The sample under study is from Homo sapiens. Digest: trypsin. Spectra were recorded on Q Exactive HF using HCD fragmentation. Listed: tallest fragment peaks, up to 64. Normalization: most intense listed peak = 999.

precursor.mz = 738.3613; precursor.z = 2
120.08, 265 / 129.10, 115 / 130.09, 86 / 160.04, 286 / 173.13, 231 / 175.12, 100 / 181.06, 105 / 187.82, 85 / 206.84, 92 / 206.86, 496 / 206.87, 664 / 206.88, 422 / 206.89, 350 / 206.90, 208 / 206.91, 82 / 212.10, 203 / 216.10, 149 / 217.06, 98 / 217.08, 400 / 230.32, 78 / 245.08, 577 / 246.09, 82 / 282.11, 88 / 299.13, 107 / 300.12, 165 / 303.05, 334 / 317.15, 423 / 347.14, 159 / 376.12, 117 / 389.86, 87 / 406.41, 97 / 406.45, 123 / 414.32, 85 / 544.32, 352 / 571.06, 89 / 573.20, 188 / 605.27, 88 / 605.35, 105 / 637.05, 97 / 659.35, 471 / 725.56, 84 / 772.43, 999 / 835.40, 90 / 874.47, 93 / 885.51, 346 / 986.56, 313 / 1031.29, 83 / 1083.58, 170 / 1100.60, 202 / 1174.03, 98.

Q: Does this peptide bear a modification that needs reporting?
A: Nope.

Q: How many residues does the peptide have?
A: 13 amino acid residues.

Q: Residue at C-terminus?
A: Arginine, symbol R.

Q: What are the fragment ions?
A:
y1: 175.12
a2: 217.08
b2: 245.08
internal MNT: 347.14
b3: 376.12
y5: 544.32
b5-18: 573.20
y6: 659.35
y7: 772.43
y8: 885.51
y9: 986.56
y10-17: 1083.58
y10: 1100.60

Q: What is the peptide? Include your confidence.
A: DEMNTILDNLAAR
Est. probability: 0.99

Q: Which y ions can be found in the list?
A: y1, y5, y6, y7, y8, y9 and y10.

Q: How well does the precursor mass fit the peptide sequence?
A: Expected m/z 738.3616; deviation -0.4 ppm.

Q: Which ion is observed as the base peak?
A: The ion at m/z 772.43 is y7, corresponding to the last 7 residues (LDNLAAR), charge 1+.

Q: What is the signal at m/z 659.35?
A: The ion y6 accounts for m/z 659.35: the last 6 residues (DNLAAR), charge 1+.